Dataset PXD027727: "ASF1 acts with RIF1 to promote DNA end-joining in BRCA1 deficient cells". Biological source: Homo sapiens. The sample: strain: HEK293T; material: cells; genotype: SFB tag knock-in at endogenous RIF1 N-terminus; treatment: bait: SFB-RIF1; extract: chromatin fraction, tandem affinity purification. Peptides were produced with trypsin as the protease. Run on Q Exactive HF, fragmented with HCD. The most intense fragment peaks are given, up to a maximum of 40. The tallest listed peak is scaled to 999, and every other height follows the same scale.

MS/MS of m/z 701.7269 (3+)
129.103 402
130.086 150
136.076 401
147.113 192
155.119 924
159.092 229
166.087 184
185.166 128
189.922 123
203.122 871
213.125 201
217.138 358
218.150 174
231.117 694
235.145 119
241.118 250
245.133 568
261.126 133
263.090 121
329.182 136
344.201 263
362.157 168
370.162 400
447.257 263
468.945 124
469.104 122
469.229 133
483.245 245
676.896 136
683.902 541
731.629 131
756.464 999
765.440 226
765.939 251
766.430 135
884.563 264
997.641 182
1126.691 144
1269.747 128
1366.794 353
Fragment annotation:
147.113 → y1
218.150 → y2
447.257 → y4
756.464 → y7
884.563 → y8
997.641 → y9
1126.691 → y10
1269.747 → y11
1366.794 → y12
683.902 → y12 2+
765.440 → y13 2+
231.117 → b2
362.157 → b3
129.103 → y1-H2O
130.086 → y1-NH3
329.182 → y3-NH3
203.122 → a2
213.125 → int(PE[Methyl]-CO)
217.138 → int(ML-CO)
241.118 → int(PE[Methyl])
245.133 → int(ML)
261.126 → int(YP)
263.090 → int(MM)
344.201 → int(MLV)
370.162 → int(PE[Methyl]E)
483.245 → int(PE[Methyl]EL)
136.076 → imm. Y
765.939 → y13 2+ 13C
Rank 1: VMMLVYPE[Methyl]ELKPVLTQAK
How sure: fair, 80%
Not ruled out: VMMLVYPEE[Methyl]LKPVLTQAK [speculative, 10%]
Taxon: Homo sapiens; Neutral mass: 2102.159 Da